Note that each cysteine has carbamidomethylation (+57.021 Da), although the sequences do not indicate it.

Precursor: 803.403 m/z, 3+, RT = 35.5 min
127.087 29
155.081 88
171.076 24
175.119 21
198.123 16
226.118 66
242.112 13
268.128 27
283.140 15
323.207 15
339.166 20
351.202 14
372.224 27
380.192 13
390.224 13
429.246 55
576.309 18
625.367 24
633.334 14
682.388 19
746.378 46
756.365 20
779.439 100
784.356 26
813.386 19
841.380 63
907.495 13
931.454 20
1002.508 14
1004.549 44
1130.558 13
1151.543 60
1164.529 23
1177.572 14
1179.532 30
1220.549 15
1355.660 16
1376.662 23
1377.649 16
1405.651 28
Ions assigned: y9 = 779.44, internal PGA = 226.12, a13 = 1151.54, y5 = 429.25, y12 = 1004.55, b13 = 1179.53, y4 = 372.22, y7 = 625.37, internal PSGP = 339.17, y8 = 682.39, internal GAPG = 283.14, internal PGPV = 351.20, y9++ = 390.22, y11 = 907.50, internal GPS = 242.11, internal PGAPG = 380.19
Leading candidate: DRGETGPSGPPGAPGAPGAPGPVGPAGK
How sure: probable
Could also be: n/a
Mods: none; Matched intensity: 46%; Measured neutral mass: 2407.187 Da; Order not fixed by the main ion series: D1-A13, P14-A16, G18-A19, P22-V23, P25-K28

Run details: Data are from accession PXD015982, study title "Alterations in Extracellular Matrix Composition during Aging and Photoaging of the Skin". Recorded for this sample: organism: Homo sapiens; material: skin, hip; extract: insoluble ECM fraction (CNBr digest). enzyme=trypsin. Mass spectrometer: LTQ Orbitrap Velos.